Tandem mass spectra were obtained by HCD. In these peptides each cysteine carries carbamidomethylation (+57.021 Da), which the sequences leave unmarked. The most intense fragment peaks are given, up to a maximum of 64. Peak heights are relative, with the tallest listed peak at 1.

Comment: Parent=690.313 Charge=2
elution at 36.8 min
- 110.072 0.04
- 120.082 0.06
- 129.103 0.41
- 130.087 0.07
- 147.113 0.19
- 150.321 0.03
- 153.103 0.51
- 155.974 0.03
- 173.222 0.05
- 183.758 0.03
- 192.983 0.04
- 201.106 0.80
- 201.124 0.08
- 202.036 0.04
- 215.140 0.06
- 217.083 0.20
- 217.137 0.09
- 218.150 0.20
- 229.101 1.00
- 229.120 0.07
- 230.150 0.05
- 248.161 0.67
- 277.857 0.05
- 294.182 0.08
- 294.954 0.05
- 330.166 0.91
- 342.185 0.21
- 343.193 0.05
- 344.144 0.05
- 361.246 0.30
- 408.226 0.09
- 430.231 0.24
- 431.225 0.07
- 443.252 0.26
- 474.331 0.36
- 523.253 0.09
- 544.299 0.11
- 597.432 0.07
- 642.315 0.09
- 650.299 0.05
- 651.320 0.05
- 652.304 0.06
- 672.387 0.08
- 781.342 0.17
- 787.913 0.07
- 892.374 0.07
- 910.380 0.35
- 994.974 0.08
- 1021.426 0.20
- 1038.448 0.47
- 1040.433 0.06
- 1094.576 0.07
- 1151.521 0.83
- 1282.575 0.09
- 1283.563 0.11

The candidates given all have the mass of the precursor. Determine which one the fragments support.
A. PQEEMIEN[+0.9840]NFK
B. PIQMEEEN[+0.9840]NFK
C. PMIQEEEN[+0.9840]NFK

Candidate C. The matched b and y ions number 6 for A, 8 for B and 12 for C.

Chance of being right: 95%
Peak assignments: 147.113 = y1 | 294.182 = y2 | 408.226 = y3 | 523.253 = y4 | 652.304 = y5 | 781.342 = y6 | 910.380 = y7 | 1038.448 = y8 | 1151.521 = y9 | 1282.575 = y10 | 229.101 = b2 | 342.185 = b3 | 129.103 = y1-H2O | 130.087 = y1-NH3 | 892.374 = y7-H2O | 1021.426 = y8-NH3 | 201.106 = a2 | 120.082 = Imm-F